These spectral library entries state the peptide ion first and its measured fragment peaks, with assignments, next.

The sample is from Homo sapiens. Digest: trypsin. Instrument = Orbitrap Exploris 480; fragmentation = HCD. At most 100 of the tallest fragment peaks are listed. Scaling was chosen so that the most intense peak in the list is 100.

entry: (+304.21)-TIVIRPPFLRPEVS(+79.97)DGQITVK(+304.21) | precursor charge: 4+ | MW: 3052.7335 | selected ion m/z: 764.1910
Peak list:
110.071 , 10
115.087 , 5
120.081 , 21 imm F
155.082 , 13
212.139 , 13
226.118 , 9
230.170 , 15
233.180 , 6
242.150 , 5
269.160 , 5
305.214 , 11 cleaved tag
323.171 , 22
373.247 , 5
374.237 , 5
380.193 , 8
388.287 , 7
430.307 , 6
436.255 , 5
444.303 , 26 b5^2
450.318 , 5
451.320 , 83 y1
487.320 , 8
509.232 , 6
519.346 , 10 b2
537.745 , 9
546.288 , 4
550.388 , 17 y2
564.319 , 9
564.404 , 46
566.023 , 7
574.349 , 5
575.356 , 17 b12^3
599.877 , 24
618.414 , 13 b3
631.385 , 13
632.368 , 6
635.441 , 43
637.061 , 7
651.437 , 31 y3
669.728 , 43
675.730 , 6
688.738 , 5
689.379 , 18
722.091 , 11
728.471 , 5
731.422 , 17
731.497 , 5 b4
735.195 , 7
735.444 , 8
739.448 , 16
739.696 , 100 prec-H3PO4^4
739.947 , 72 prec-H3PO4^4 13C
740.970 , 14 b10-NH3^2
744.198 , 18
744.451 , 9
745.488 , 5
746.476 , 14
749.483 , 7 b10^2
759.788 , 6
769.119 , 6
787.357 , 11
796.796 , 5
836.445 , 13
854.018 , 6 b12-NH3^2
876.587 , 15
884.524 , 7
903.547 , 5 b13-NH3^2
908.541 , 5
909.530 , 5
919.480 , 15
923.525 , 5
924.021 , 8
926.536 , 16
927.022 , 6
932.215 , 20
932.549 , 52
934.424 , 9
937.497 , 12
938.555 , 9
940.223 , 8
942.552 , 5
949.602 , 18 y6
976.505 , 17
994.516 , 37
995.534 , 7
1004.088 , 16 b15-H3PO4^2
1017.457 , 15
1024.078 , 5
1035.087 , 18 y16-H3PO4^2
1074.479 , 18
1088.116 , 9
1092.490 , 20
1096.631 , 7 b17-H3PO4^2
1101.699 , 12
1120.578 , 7
1139.171 , 5
1253.232 , 5 b20-H3PO4^2
1317.239 , 7
1318.250 , 19
1323.264 , 10
Reliability: 99%